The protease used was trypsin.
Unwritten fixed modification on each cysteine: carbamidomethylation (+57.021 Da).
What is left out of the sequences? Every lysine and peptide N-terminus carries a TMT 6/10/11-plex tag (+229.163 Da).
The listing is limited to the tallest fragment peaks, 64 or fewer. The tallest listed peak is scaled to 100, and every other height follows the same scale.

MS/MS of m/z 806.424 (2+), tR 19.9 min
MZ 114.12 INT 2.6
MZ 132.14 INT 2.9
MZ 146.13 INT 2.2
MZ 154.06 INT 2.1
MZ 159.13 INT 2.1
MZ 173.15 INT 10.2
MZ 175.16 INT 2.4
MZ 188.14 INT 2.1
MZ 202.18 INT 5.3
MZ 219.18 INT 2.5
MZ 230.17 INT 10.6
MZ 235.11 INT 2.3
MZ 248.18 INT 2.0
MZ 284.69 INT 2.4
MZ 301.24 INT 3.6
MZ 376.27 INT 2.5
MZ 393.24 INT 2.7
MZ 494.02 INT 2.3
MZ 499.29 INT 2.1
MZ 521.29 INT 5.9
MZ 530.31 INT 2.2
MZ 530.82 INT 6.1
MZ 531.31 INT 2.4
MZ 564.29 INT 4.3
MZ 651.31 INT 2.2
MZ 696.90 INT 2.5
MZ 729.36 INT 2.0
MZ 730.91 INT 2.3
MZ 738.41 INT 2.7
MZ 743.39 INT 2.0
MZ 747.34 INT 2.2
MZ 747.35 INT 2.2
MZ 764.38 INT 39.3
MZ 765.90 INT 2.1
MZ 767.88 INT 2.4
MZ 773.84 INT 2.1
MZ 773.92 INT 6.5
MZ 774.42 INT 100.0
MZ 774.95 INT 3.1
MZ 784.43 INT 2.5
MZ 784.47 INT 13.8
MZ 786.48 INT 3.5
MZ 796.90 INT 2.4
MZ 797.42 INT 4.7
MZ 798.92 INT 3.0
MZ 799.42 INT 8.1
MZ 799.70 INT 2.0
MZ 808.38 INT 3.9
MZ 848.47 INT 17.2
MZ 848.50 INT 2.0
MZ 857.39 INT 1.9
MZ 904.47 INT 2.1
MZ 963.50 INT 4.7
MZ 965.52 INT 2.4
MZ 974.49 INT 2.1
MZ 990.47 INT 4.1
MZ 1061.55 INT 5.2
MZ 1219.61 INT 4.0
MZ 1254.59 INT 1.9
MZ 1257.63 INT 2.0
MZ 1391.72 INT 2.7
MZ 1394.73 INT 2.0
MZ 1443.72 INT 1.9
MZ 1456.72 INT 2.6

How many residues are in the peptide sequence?
Length: 9 residues.

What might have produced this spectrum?
YQQDPEVM[Oxidation]K [99%]

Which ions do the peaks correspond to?
| m/z | ion |
|---|---|
| 230.17 | whole tag |
| 376.27 | y1 |
| 393.24 | b1 |
| 521.29 | b2 |
| 747.35 | b4-NH3 |
| 764.38 | b4 |
| 774.42 | parent-CH4SO 2+ |
| 784.47 | y5-CH4SO |
| 797.42 | parent-H2O 2+ |
| 848.47 | y5 |
| 963.50 | y6 |
| 990.47 | b6 |
| 1219.61 | y8 |

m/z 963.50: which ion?
m/z 963.50 = y6; the last 6 residues (DPEVMK), charge 1+.

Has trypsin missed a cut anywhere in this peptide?
No.

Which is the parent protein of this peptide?
Protein TIC 40, chloroplastic (HaLaN_13291, A0A699ZC71, Haematococcus lacustris), residues 343 to 351; it is shared, with other genes numbering 1.